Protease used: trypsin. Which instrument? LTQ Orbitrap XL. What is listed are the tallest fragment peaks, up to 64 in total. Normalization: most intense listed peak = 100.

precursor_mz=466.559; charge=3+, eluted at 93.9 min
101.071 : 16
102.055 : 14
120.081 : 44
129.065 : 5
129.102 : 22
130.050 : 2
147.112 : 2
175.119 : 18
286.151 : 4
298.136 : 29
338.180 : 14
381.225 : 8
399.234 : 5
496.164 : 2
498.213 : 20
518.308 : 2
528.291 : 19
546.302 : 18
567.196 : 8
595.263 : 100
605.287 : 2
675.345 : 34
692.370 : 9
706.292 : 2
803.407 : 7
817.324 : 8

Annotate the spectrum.
175.119  y1 +R
338.180  y2 +Y
498.213  y3 +C(+57.02)
595.263  y4 +P
298.136  y4(2+)
286.151  b2 +ER
399.234  b3 +L
546.302  b4 +F
675.345  b5 +E
803.407  b6 +Q
706.292  y5-NH3
381.225  b3-H2O
528.291  b4-H2O
102.055  a1
518.308  a4
101.071  imm Q
120.081  imm F

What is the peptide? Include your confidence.
ERLFEQPC(+57.02)YR - 99%

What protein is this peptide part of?
Ribosomal RNA large subunit methyltransferase I (rlmI, Q88CQ3), residues 95 to 104.